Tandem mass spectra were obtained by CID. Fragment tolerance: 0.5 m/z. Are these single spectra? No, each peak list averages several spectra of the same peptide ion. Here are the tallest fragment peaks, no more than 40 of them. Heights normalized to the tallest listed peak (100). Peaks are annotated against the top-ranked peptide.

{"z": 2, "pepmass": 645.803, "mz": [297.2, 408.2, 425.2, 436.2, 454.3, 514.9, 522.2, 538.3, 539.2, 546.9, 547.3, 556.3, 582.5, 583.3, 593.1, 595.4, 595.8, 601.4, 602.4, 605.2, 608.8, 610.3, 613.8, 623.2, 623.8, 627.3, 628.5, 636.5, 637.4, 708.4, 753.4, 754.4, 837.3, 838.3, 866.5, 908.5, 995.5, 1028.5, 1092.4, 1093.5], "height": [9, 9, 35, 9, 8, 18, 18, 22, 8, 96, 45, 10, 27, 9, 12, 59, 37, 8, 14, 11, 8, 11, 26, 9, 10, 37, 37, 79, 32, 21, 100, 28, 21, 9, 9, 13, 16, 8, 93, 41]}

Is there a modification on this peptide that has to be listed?
Yes, it carries oxidation on M9.

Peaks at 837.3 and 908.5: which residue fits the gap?
The residue matching the gap of 71.2 is alanine (A), residue mass 71.0.

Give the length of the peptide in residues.
Number of residues: 12.

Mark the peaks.
522.2 is y4, 708.4 is y6 +AD, 837.3 is y7 +E, 908.5 is y8 +A, 995.5 is y9 +S, 1092.4 is y10 +P, 546.9 is y10^2, 595.4 is y11^2 +P, 454.3 is b5, 436.2 is b5-H2O, 636.5 is precursor-H2O^2, 838.3 is y7 13C, 1093.5 is y10 13C

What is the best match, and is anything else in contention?
TPPSAEADM[+15.9949]SLR (firm, 99%)

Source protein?
Uncharacterized protein C29A10.17 (SPBC29A10.17, C6Y4C6), residues 30 to 41.

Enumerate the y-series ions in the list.
y4, y6, y7, y8, y9, y10 and y11.

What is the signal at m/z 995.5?
That peak, m/z 995.5, is y9: the last 9 residues (SAEADMSLR), charge 1+.